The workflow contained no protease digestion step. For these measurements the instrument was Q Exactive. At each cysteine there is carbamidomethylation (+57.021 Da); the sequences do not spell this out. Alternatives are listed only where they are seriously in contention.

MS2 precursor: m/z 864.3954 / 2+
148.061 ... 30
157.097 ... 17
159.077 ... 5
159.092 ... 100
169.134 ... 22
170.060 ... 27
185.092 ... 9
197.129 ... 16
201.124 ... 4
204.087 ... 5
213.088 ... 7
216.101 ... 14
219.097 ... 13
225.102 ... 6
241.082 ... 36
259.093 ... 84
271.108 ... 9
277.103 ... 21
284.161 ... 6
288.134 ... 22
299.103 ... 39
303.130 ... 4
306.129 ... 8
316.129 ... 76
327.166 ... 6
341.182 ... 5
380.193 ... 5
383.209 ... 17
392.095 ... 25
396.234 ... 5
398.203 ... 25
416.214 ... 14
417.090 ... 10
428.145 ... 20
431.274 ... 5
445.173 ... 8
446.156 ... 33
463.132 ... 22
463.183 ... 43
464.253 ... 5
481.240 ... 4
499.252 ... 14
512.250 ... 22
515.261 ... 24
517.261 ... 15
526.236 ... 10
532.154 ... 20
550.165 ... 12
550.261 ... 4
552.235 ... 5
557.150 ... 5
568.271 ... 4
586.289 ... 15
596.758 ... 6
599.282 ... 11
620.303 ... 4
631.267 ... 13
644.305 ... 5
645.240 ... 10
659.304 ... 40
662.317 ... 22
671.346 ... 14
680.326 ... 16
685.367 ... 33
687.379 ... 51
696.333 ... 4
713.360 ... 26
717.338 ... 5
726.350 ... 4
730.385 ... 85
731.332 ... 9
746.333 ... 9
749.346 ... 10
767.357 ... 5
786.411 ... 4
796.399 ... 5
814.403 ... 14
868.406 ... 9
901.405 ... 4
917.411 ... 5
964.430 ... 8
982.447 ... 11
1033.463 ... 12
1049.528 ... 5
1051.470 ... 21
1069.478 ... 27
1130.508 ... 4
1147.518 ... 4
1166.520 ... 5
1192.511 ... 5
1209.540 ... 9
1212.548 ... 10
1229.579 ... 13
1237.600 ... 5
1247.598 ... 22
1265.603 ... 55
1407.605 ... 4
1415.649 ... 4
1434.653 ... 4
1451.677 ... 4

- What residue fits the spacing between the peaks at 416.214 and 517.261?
  The spacing comes out at 101.047. That corresponds to threonine (T), residue mass 101.048.

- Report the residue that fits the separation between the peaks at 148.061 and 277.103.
  Spacing 129.042 -> glutamate (E), residue mass 129.043.

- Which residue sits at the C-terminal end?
  Glutamate (E).

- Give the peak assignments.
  {"immonium W": 159.09, "y2-H2O": 259.09, "b12": 1265.60, "y3": 463.18, "y5": 659.30, "y1": 148.06, "b10": 1069.48, "b4-H2O": 398.20, "b12-H2O": 1247.60, "PVWE internal": 512.25, "b6-H2O": 662.32, "y2": 277.10, "b10-H2O": 1051.47, "PVW internal": 383.21, "b6": 680.33, "b5": 517.26, "b5-H2O": 499.25, "b4": 416.21, "b9": 982.45, "b7-H2O": 749.35, "b10-H2O^2": 526.24, "b8": 868.41, "y6": 746.33, "b9-H2O": 964.43, "y3-H2O": 445.17, "b3-H2O": 327.17, "SPV internal": 284.16, "b7": 767.36, "KATY internal": 464.25, "a12": 1237.60, "b13-H2O^2": 717.34, "STN internal": 303.13, "b13-NH3": 1434.65, "b13": 1451.68, "b13^2": 726.35}

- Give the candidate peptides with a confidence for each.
  1. ESKATYSTNSPVWEE (99%)

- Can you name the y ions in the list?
  y1, y2, y3, y5 and y6.

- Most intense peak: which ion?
  Assignment for m/z 159.092: immonium W, i.e. the immonium ion of tryptophan.